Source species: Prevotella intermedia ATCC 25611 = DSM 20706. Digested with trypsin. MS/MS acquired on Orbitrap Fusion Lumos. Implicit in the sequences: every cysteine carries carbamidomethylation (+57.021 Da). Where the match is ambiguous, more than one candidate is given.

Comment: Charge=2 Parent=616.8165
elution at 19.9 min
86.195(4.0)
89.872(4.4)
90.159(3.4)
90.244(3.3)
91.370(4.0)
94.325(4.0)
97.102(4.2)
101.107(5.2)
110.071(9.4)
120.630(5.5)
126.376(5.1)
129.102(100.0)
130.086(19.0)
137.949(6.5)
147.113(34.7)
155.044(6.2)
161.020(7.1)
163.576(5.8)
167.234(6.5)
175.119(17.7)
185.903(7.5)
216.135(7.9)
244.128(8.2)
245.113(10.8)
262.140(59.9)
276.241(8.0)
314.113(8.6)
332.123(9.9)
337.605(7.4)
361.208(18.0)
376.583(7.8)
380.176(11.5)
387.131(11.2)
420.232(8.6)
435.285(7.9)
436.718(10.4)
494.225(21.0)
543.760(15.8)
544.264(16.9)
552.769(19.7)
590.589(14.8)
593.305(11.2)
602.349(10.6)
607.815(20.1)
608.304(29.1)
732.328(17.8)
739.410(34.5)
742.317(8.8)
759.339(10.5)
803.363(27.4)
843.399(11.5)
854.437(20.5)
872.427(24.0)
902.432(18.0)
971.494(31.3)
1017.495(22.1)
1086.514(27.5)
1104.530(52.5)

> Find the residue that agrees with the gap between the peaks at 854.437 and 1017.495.
It works out to 163.058, which fits tyrosine (Y) (residue mass 163.063).

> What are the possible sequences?
KSYDHQLVDK
Reliability: firm

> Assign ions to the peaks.
a(1) = 101.11, immonium H = 110.07, y(1)-H2O = 129.10, y(1)-NH3 = 130.09, y(1) = 147.11, b(2) = 216.14, y(2)-H2O = 244.13, y(2)-NH3 = 245.11, y(2) = 262.14, y(3) = 361.21, b(6)^2+ = 380.18, b(7)^2+ = 436.72, b(4) = 494.23, b(9)^2+ = 543.76, b(9)^2+ isotope = 544.26, y(9)^2+ = 552.77, y(5) = 602.35, precursor-H2O^2+ = 607.82, precursor-NH3^2+ = 608.30, y(6) = 739.41, b(6)-NH3 = 742.32, b(6) = 759.34, y(7) = 854.44, b(7) = 872.43, b(8) = 971.49, y(8) = 1017.50, b(9) = 1086.51, y(9) = 1104.53

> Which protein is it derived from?
Small ribosomal subunit protein uS10 (rpsJ, A0A0H5B636), residues 10 to 19.

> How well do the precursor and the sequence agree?
With a calculated m/z of 616.8171, the error comes to -1.0 ppm.

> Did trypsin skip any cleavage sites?
The peptide has 1, after K1.